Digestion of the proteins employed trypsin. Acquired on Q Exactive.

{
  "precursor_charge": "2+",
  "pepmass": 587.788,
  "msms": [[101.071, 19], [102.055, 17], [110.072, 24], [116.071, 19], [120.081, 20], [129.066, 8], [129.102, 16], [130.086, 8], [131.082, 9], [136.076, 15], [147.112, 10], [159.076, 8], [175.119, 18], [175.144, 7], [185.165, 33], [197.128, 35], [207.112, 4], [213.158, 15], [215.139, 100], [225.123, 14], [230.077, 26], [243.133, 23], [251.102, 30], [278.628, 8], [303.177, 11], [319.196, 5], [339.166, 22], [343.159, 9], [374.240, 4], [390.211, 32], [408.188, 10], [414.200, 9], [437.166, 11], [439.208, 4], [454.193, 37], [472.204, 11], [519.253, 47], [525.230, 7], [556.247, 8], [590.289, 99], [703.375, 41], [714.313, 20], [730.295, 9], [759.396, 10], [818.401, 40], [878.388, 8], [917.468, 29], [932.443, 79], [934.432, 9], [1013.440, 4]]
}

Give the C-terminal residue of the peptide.
The residue is arginine (R).

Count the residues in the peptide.
A total of 11 residues.

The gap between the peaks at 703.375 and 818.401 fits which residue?
Peak-to-peak difference 115.026; matches aspartate (D), residue mass 115.027.

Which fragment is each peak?
175.119 → y1 +R
303.177 → y3 +GA
390.211 → y4 +S
519.253 → y5 +E
590.289 → y6 +A
703.375 → y7 +L
818.401 → y8 +D
932.443 → y9 +N
243.133 → b2 +EI
472.204 → b4 +ND
225.123 → b2-H2O
339.166 → b3-H2O
454.193 → b4-H2O
102.055 → a1
215.139 → a2
101.071 → internal-GA-CO
129.066 → internal-GA
230.077 → internal-ND
343.159 → internal-IND
414.200 → internal-NDLA

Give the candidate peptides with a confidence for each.
EINDLAESGAR
Reliability: 0.99

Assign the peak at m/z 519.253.
mz=519.253; ion=y5; description=the last 5 residues (ESGAR), charge 1+

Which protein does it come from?
Ryanodine receptor 3 (Ryr3, A2AGL3), residues 3111 to 3121.